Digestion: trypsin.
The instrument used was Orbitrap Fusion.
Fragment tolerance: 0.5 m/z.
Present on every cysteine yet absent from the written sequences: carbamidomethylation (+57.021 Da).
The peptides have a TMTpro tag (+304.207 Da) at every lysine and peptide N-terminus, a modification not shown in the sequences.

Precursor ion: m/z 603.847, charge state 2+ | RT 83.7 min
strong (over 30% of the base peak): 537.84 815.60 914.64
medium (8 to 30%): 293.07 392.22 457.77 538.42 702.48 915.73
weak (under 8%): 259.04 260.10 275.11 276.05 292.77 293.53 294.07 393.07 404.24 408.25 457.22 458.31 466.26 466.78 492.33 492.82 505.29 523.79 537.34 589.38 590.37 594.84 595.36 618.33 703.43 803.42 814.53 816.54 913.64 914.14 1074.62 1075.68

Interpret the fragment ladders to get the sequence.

With m/z 603.847 and charge 2+, the precursor has a neutral mass of 1205.679 Da.

Series: y; read from: C-terminus; start: water plus a proton (19.018):
y2 293.07: +274.05 = a gap consistent with C(+57.02) + N, or H + H
y3 392.22: +99.15 = V
y4 505.29: +113.07 = L/I
y5 618.33: +113.04 = L/I
y7 803.42: +185.09 = a gap consistent with A + N, or G + Q
Subtract the last y ion from the whole peptide (MH+): 403.27 = V with the terminal +304.21

With a proton (1.007) as the starting point, the b ladder from the N-terminus reads:
b1 404.24: +403.23 = V with the terminal +304.21
b3 589.38: +185.14 = a gap consistent with A + N, or G + Q
b4 702.48: +113.10 = L/I
b5 815.60: +113.12 = L/I
b6 914.64: +99.04 = V
b7 1074.62: +159.98 = C(+57.02)
Delta mass, final b ion to full peptide (MH+ minus water): 114.06 = N

So far the sequence reads V<185.14>LLVCN, with masses in place of the unread parts. L = Leu or Ile.

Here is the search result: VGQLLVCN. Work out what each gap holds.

Gap 185.14 -> GQ (185.080)
Total: 1205.676 Da calculated, 1205.679 Da from the precursor.

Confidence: confident, 99%
Annotation:
* 914.64 = b6
* 815.60 = b5
* 293.07 = y2
* 915.73 = b6 M+1
* 392.22 = y3
* 702.48 = b4
* 816.54 = b5 M+1
* 803.42 = y7
* 505.29 = y4
* 618.33 = y5
* 589.38 = b3
* 404.24 = b1
* 1074.62 = b7
* 594.84 = p-H2O(2+)
* 275.11 = y2-H2O
* 703.43 = b4 M+1
* 393.07 = y3 M+1
* 590.37 = b3 M+1
* 1075.68 = b7 M+1